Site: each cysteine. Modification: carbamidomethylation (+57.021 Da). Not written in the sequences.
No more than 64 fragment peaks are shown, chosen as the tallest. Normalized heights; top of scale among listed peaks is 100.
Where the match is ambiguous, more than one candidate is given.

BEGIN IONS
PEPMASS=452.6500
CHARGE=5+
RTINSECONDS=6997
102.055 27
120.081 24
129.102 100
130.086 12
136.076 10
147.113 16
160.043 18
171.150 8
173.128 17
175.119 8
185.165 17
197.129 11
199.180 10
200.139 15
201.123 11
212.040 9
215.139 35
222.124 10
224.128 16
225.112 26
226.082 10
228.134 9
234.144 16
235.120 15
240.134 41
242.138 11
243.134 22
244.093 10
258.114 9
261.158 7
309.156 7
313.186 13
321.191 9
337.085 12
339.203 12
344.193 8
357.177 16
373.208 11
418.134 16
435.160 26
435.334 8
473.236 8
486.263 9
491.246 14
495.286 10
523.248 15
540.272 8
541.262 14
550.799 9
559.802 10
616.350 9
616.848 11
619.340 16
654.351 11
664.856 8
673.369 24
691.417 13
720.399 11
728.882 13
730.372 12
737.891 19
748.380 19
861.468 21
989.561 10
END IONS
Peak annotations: y1 = 147.113; y2 = 234.144; y4 = 491.246; y5 = 619.340; y6 = 748.380; y7 = 861.468; y8 = 989.561; y8++ = 495.286; y9++ = 559.802; y10++ = 616.350; y11++ = 673.369; y12++ = 737.891; y1-H2O = 129.102; y1-NH3 = 130.086; y3-H2O = 344.193; y4-H2O = 473.236; y6-H2O = 730.372; y9-H2O++ = 550.799; y11-NH3++ = 664.856; y12-H2O++ = 728.882; b2-NH3 = 240.134; b2-H2O++ = 120.081; b3-NH3 = 339.203; b5-H2O = 540.272; b5-NH3 = 541.262; b6-NH3 = 654.351; LEN internal = 357.177; E immonium = 102.055; y10++ isotope = 616.848
Proposed peptide: QKVDSLLENLEKIEKEQSK picked at isotope +1 (confidence 0.80); else Q(deam)KVDSLLENLEKIEKEQSK (confidence 0.10)
Measured neutral mass: 2258.214 Da (M+1 peak)

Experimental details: In terms of species, the sample is from Homo sapiens. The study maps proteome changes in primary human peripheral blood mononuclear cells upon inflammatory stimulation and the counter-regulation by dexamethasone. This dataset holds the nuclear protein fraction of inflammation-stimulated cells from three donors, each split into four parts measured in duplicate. Recorded for this sample: material: peripheral blood mononuclear cells; treatment: inflammatory stimulation; extract: nuclear proteins; method: Q Exactive LC-MS/MS. The peptides result from digestion with trypsin. The experiment used HCD for fragmentation.